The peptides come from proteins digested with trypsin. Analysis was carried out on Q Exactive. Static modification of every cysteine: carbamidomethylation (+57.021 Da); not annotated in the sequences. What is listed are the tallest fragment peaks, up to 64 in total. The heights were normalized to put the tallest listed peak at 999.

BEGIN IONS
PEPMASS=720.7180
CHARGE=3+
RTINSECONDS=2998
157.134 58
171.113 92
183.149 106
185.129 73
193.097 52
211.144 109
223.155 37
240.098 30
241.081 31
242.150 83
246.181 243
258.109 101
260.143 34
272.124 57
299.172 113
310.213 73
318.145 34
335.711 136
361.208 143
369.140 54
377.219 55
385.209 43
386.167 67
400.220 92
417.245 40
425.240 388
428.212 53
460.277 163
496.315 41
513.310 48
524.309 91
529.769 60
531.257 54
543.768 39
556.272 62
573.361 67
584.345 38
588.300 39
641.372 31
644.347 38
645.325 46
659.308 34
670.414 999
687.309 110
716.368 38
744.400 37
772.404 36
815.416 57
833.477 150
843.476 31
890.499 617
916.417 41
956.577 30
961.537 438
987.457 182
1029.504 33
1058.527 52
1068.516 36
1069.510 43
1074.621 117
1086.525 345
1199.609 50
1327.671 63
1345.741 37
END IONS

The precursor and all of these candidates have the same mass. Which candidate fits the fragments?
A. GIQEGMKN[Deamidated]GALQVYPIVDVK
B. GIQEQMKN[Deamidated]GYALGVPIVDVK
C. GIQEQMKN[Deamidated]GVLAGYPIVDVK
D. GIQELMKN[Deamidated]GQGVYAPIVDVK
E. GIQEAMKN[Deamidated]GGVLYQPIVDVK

Best fit: C

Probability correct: 0.95
Assigned peaks: [(670.414, "y6"), (890.499, "y8"), (961.537, "y9"), (425.240, "int(PIVD)"), (1086.525, "b10"), (246.181, "y2"), (987.457, "b9"), (460.277, "y4"), (833.477, "y7"), (361.208, "y3"), (335.711, "y6^2"), (1074.621, "y10"), (299.172, "b3"), (687.309, "b6"), (211.144, "int(PI)"), (183.149, "int(PI-28)"), (258.109, "int(QE)"), (400.220, "a4"), (171.113, "b2"), (524.309, "int(PIVDV)"), (242.150, "int(IQ)"), (310.213, "int(PIV)"), (185.129, "int(LA)"), (573.361, "y5"), (386.167, "int(QEQ)"), (1327.671, "b13"), (556.272, "b5"), (157.134, "int(LA-28)"), (815.416, "b7"), (272.124, "int(N[Deamidated]GV)"), (428.212, "b4"), (1058.527, "a10"), (1199.609, "b11"), (1069.510, "b10-18 13C"), (385.209, "int(N[Deamidated]GVL)"), (417.245, "y7^2"), (543.768, "b10^2"), (1345.741, "y13"), (1068.516, "b10-18"), (260.143, "int(MK)"), (318.145, "int(GYP)"), (240.098, "int(QE-18)")]